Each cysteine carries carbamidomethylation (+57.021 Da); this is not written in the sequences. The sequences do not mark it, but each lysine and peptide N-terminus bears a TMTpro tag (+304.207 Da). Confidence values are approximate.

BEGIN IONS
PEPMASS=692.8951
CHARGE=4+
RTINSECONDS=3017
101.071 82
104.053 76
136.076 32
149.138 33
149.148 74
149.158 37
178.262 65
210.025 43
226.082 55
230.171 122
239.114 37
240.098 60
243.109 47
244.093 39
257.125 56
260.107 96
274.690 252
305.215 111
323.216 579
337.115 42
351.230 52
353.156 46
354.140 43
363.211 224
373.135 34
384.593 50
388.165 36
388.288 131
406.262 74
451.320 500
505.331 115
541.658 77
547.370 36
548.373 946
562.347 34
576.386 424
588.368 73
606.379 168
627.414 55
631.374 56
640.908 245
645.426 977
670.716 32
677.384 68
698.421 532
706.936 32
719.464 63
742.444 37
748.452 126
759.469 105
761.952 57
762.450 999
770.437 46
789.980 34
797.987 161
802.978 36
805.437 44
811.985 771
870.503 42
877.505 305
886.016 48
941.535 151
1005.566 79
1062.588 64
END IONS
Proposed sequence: TVTIKEDQVMQQNPPK (prob. 90%)
Modified residues: only the fixed ones | Theoretical neutral mass: 2767.5724 Da | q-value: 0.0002 | Measured neutral mass: 2767.551 Da | Order not shown by the fragments: none
Interpreted peaks:
imm. Q: 101.071
imm. M: 104.053
QN internal: 243.109
DQ internal: 244.093
QQ internal: 257.125
MQ internal: 260.107
y(2)++: 274.690
cleaved tag: 305.215
y(3)++: 323.216
EDQ internal: 373.135
MQQ internal: 388.165
b(1): 406.262
y(1): 451.320
b(2): 505.331
y(2): 548.373
b(5)++: 576.386
b(3)-H2O: 588.368
b(3): 606.379
y(3)-H2O: 627.414
b(6)++: 640.908
y(3): 645.426
KED internal: 677.384
b(7)++: 698.421
b(4): 719.464
y(4)-NH3: 742.444
y(4): 759.469
b(8)++: 762.450
b(9)-H2O++: 802.978
KEDQ internal: 805.437
b(9)++: 811.985
y(5)-NH3: 870.503
b(10)++: 877.505
b(11)++: 941.535
b(12)++: 1005.566
b(13)++: 1062.588

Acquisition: Species sampled: Mus musculus. Conditions of this sample: material: heart. Peptides were produced with trypsin as the protease. These are HCD spectra acquired on Orbitrap Fusion Lumos.